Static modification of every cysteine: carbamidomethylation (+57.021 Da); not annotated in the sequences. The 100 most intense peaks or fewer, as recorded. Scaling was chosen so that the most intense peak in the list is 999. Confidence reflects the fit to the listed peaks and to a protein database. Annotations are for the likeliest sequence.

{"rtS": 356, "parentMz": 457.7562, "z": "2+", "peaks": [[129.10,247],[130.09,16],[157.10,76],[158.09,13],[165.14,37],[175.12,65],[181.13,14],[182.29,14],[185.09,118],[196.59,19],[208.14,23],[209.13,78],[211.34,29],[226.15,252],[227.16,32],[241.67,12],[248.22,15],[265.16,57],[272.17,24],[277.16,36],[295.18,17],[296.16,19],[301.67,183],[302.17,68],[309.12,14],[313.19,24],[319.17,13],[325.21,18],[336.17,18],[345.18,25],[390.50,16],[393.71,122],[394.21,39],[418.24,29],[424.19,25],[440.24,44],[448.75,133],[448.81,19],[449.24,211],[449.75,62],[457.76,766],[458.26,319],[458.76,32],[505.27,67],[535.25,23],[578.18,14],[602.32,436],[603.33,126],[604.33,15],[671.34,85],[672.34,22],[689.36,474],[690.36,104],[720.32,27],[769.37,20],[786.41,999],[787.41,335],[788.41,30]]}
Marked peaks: 175.12 y1; 418.24 y4; 505.27 y5; 602.32 y6; 301.67 y6++; 689.36 y7; 345.18 y7++; 786.41 y8; 393.71 y8++; 226.15 b2; 313.19 b3; 158.09 y1-NH3; 671.34 y7-H2O; 336.17 y7-H2O++; 769.37 y8-NH3; 208.14 b2-H2O; 209.13 b2-NH3; 295.18 b3-H2O; 296.16 b3-NH3; 448.75 parent-H2O++; 449.24 parent-NH3++; 457.76 parent++; 157.10 PS-CO internal; 185.09 PS internal; 227.16 b2 iso1; 302.17 y6++ iso1; 394.21 y8++ iso1; 449.75 parent-NH3++ iso1; 458.26 parent++ iso1; 458.76 parent++ iso2; 603.33 y6 iso1; 604.33 y6 iso2; 672.34 y7-H2O iso1; 690.36 y7 iso1; 787.41 y8 iso1; 788.41 y8 iso2
Matches:
1. KPSPSAATR [0.99]
Elemental formula: C38H67N13O13
Mass error: -0.3 ppm
Matched intensity: 88%
Bond coverage: 6 of 8
Precursor neutral mass: 913.498 Da

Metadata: Organism(s): Arabidopsis thaliana. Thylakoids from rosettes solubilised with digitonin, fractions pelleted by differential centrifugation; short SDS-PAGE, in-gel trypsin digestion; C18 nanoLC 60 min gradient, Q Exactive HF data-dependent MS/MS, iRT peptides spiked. Conditions of this sample: strain: Col-0; genotype: wild type; material: thylakoid grana fraction. Proteolysis: trypsin. Fragmentation by HCD.